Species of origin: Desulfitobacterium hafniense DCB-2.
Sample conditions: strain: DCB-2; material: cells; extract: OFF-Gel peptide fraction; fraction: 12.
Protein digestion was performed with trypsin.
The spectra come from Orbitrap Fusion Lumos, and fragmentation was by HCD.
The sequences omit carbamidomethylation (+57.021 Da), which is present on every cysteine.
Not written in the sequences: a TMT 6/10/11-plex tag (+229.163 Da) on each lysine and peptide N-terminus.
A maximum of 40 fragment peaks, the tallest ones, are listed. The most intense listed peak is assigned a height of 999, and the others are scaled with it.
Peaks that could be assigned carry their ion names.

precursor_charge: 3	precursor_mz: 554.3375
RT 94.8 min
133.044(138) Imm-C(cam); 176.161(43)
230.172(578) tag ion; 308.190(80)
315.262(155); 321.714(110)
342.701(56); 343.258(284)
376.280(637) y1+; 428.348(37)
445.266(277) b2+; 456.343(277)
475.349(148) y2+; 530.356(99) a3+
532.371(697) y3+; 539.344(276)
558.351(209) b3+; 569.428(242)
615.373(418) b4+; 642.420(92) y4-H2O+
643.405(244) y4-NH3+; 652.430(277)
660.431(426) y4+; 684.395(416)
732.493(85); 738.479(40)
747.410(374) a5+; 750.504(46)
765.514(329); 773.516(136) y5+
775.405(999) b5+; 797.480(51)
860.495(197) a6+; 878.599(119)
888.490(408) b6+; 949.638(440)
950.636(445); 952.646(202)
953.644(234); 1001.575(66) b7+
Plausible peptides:
#1 TNIGCIIQGVK, 0.99
Mods: only the fixed ones | Chemical formula: C67[13C]8H131N17[15N]2O20S | Precursor error: +9.6 ppm | Bond coverage: 9 of 10 | From protein: Saccharopine dehydrogenase (Dhaf_1555, B8FP80) | Protein's organism: Desulfitobacterium hafniense | Precursor neutral mass: 1659.991 Da